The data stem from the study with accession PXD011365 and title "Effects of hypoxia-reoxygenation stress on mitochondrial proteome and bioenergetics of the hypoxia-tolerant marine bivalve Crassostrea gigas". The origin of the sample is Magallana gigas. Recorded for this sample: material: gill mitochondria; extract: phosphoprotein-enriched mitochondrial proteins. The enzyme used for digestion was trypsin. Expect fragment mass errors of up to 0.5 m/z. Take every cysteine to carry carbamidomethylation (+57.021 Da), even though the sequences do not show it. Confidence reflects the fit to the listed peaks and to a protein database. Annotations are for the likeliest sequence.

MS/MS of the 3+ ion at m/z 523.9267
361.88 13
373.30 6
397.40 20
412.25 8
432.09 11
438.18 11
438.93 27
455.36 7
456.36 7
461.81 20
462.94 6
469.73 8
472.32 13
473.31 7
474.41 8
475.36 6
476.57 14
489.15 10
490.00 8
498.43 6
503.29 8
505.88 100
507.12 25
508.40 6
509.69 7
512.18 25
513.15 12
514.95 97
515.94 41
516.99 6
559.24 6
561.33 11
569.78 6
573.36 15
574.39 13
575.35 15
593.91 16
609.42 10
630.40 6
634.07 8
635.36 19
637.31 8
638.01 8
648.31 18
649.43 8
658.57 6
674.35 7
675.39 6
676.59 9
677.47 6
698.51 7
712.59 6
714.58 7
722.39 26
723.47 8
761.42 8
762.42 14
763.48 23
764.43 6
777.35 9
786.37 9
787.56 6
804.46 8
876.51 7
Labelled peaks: 432.09 is y3; 561.33 is y4; 648.31 is y5; 777.35 is y6; 609.42 is b5; 722.39 is b6; 361.88 is b6^2+; 397.40 is b7^2+; 461.81 is b8^2+; 698.51 is b12^2+; 649.43 is y5 13C; 723.47 is b6 13C
Candidates, best first:
1) HQVLMLAESEQER (0.99)
Mods: none; Monoisotopic mass: 1568.7617 Da; Bond coverage: 7 of 12; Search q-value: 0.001; Observed mass: 1568.758 Da